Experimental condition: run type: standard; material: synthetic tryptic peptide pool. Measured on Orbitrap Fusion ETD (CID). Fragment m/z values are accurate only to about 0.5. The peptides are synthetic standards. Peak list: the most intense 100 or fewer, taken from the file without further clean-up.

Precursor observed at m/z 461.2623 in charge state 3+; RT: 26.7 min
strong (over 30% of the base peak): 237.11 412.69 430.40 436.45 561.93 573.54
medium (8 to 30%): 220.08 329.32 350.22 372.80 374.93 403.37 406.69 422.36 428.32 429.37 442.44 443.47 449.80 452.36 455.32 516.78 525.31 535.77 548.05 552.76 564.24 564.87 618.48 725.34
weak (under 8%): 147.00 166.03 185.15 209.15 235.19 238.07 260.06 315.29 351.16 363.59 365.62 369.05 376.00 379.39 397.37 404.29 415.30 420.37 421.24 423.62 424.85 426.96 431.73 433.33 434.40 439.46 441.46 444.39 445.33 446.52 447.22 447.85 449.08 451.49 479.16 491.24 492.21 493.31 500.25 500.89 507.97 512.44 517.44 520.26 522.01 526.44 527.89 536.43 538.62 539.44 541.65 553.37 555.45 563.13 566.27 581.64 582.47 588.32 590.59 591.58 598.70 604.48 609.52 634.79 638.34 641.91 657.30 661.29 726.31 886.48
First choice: VHLIGHSLGAHLAG
How sure: 99%
Could also be: nothing close
PTMs: none | Elemental formula: C62H100N20O16 | Precursor error: +1.8 ppm | Explained intensity: 56% | Bond coverage: 10 of 13 | Specificity: one end was not made by the enzyme | Residues whose order the peaks leave open: I4-G5, G9-H11
Ion assignments:
147.00  y2
209.15  a2
237.11  b2
260.06  y3
329.32  b6 2+ or b10 3+
350.22  b3
351.16  b3 isotope
372.80  b7 2+
374.93  b11 3+
412.69  b12 3+
428.32  y13 3+
436.45  b13 3+
455.32  prec-H2O 3+
516.78  y11 2+
520.26  b5
525.31  y6
526.44  y6 isotope
552.76  b11-H2O 2+
561.93  b11 2+
573.54  y12 2+
618.48  b12 2+
638.34  y7
657.30  b6
725.34  y8
726.31  y8 isotope